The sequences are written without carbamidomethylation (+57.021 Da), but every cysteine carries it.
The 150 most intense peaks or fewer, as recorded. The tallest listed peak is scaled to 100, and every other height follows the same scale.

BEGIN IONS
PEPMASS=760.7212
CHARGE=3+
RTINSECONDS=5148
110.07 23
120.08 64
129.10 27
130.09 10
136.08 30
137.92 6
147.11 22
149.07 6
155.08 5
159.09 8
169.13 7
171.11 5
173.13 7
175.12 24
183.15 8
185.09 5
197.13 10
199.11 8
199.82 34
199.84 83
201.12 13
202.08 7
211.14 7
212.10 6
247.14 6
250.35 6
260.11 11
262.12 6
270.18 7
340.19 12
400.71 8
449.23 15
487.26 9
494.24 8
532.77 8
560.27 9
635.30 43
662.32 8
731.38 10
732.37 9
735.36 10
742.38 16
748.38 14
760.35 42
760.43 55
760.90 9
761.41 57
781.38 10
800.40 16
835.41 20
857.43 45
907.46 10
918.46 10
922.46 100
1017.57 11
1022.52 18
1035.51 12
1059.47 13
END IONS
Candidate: MQESILSNLTQISSLGESSQK [very likely]
Mods: none
Molecular formula: C94H162N26O37S
Monoisotopic mass: 2279.1315 Da
Error: +4.5 ppm
Backbone bonds with an ion: 8 of 20
From protein: Uncharacterized protein LOC725061 (LOC725061, A0A7M7LKI9)
Organism: Apis mellifera
Observed mass: 2279.142 Da
Residues the ladder does not order: M1-Q2, E3-Q11, G16-E17, S18-Q20
Fragment matches: y9 at 922.46, y6 at 635.30, y1-H2O at 129.10, y1 at 147.11, y8 at 835.41, y4 at 449.23, y7 at 748.38, y10 at 1035.51, b2 at 260.11, y15-NH3++ at 781.38, y1-NH3 at 130.09, y5-H2O at 560.27

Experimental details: The specimen is from Apis mellifera. Enzyme: trypsin. Mass spectrometer: Q Exactive.